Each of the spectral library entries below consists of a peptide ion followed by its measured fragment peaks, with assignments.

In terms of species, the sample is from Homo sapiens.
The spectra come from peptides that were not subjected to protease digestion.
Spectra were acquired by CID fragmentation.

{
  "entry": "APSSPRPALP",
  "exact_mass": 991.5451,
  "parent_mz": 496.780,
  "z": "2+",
  "masses": [151.12,151.13,169.10,178.25,186.12,198.08,200.14,213.12,215.10,228.13,229.15,232.13,242.19,256.13,282.18,307.14,325.15,325.70,343.16,355.20,356.23,361.23,379.24,381.73,384.22,388.72,394.72,396.70,397.24,403.73,407.73,412.73,416.25,417.27,421.24,421.73,424.76,425.25,430.24,430.65,431.15,431.27,438.76,439.25,440.28,442.23,447.76,452.26,453.25,457.27,459.26,461.26,462.25,465.78,466.28,469.76,471.26,474.29,474.78,478.23,478.77,525.28,535.34,553.34,596.31,598.32,615.34,647.33,649.38,650.40,651.35,691.39,709.40,737.43,744.45,745.44,746.39,749.43,752.40,762.46,764.41,766.37,779.44,788.44,806.45,824.46,836.54,841.47,859.48,863.47,876.51,877.49],
  "heights": [15,31,31,142,12,16,17,27,27,32,30,65,29,26,16,33,81,38,84,13,15,54,86,80,36,17,37,20,32,160,15,23,59,17,52,41,37,62,249,14,13,15,389,619,20,16,46,16,17,19,51,243,14,22,27,36,29,52,105,17,185,17,152,15,60,16,38,14,40,339,16,89,78,106,15,25,17,18,84,217,61,20,51,14,36,282,16,47,31,16,24,1000],
  "ion": ["","","b2","","","","","","","a3","y2","","","b3","y3-H2O","","b4-H2O","y6^2","b4","","","","","","","","","","y4","y8-H2O^2","","y8^2","","","","","","","b9-H2O^2","","","","","b9^2","","","","y9-H2O^2","","","","y9^2","","","","","","","","","","internal PSSPR","internal PRPAL","y5","b6","","","","","y6","","","","y7","","","b8-H2O","","","","b8","","","","y8-H2O","y8","","","b9-H2O","","","b9"]
}
Reliability: very high, 99%

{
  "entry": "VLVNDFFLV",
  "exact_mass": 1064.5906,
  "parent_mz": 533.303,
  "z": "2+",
  "masses": [151.13,178.25,178.26,213.16,221.08,231.17,239.09,261.16,295.10,295.14,295.16,312.23,369.12,378.24,408.23,426.27,448.34,474.76,476.21,476.71,515.26,515.30,541.30,640.33,657.34,688.37,754.38,770.43,818.41,835.44,853.45,930.52,931.49,948.52],
  "heights": [102,260,62,13,26,113,91,40,32,16,77,14,99,185,33,15,14,396,11,13,25,27,68,26,13,225,54,42,41,331,11,14,67,1000],
  "ion": ["","","","b2","","y2","","internal FL","","internal FF","","b3","","y3","internal FFL","b4","","","","","","","b5","y5","","b6","y6","","b7-NH3","b7","y7","b8-H2O","b8-NH3","b8"]
}
Reliability: very high, 99%

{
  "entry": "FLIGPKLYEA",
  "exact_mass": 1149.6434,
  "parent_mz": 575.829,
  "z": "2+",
  "masses": [178.25,178.26,191.37,201.09,206.85,216.12,233.16,261.16,264.08,283.18,293.11,318.18,329.22,340.75,357.97,374.24,382.16,408.29,419.37,421.21,431.26,431.58,445.75,462.20,468.30,474.76,483.72,508.31,510.28,516.78,517.27,517.31,517.76,519.31,522.30,531.30,540.30,544.29,545.81,547.32,547.79,548.33,553.33,557.27,557.34,558.26,584.32,593.82,602.77,672.41,688.36,720.39,728.31,729.32,769.50,777.41,779.43,890.50,932.56,948.52,951.47,980.20,1061.61],
  "heights": [491,983,32,49,33,122,225,350,33,59,47,32,51,38,33,181,34,175,32,66,106,31,205,39,56,117,37,38,32,41,65,307,53,41,43,1000,42,42,36,38,34,46,41,57,68,55,41,50,41,52,70,312,61,175,70,574,59,714,356,121,65,40,157],
  "ion": ["","","","y2-H2O","","","a2","b2","","internal GPK","internal YE","","","","","b3","y3","","","","b4","","y8^2","","","","","","","","","","","","b9-H2O^2","b9^2","","","","","","","","","","","","","","","","y6","","","b7","y7","","y8","b8","","","","b9"]
}
Reliability: very high, 99%

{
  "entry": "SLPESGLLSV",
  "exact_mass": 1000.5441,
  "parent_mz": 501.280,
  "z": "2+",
  "masses": [136.40,150.09,151.13,173.13,178.25,178.26,196.75,201.12,205.12,207.30,228.13,242.15,243.13,260.16,261.95,262.86,279.10,283.37,318.20,322.18,359.23,360.17,365.69,374.38,389.00,394.20,427.22,431.29,433.21,435.25,435.73,469.72,472.31,478.73,483.27,483.32,530.25,571.27,574.29,575.34,643.33,684.36,722.27,742.40,797.44,801.33,852.44,870.45,884.47,993.87],
  "heights": [25,28,477,42,774,831,38,62,234,31,73,203,166,298,40,35,49,38,444,44,566,47,32,34,35,75,55,51,50,43,78,44,155,51,69,129,203,43,55,148,565,536,42,1000,316,46,40,790,72,46],
  "ion": ["","","","a2","","","","b2","y2","","","","","","","","","","y3","","","","","","","","b4","y4","","","","","","","","","","b6","","y6","","b7","","","b8","","","","b9",""]
}
Reliability: very high, 98%